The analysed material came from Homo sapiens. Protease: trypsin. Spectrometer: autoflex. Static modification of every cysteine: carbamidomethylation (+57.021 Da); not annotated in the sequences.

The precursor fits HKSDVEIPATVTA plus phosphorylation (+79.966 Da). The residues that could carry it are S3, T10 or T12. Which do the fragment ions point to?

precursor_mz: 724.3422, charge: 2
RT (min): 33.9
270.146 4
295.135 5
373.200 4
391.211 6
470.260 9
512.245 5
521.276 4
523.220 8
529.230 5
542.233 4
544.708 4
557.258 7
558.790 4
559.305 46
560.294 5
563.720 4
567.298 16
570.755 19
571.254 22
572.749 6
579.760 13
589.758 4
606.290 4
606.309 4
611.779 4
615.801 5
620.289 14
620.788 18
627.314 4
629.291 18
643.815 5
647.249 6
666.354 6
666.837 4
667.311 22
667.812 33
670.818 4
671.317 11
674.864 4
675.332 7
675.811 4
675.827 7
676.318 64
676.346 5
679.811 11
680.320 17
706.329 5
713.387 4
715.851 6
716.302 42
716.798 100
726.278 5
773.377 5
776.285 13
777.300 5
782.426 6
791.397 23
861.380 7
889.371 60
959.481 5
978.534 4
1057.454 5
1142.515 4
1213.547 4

A modification at S3 accounts for y6+ at 559.305, b6+ at 776.285 and b7+ at 889.371, whereas one at T10 does not. Agreement with y6+ at 559.305, b11++ at 629.291 and b7+ at 889.371 is found for S3 but not for T12. The location is S3: HKS[Phospho]DVEIPATVTA.

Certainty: confident
Assigned peaks:
889.371,b7+
559.305,y6+
791.397,b7-H3PO4+
571.254,b10-NH3++
570.755,b10-H2O++
629.291,b11++
620.788,b11-NH3++
620.289,b11-H2O++
776.285,b6+
579.760,b10++
671.317,b12-NH3++
679.811,b12++
861.380,a7+
391.211,y4+
647.249,b5+
959.481,b9-H3PO4+
529.230,b9++
1057.454,b9+
373.200,y4-H2O+
670.818,b12-H2O++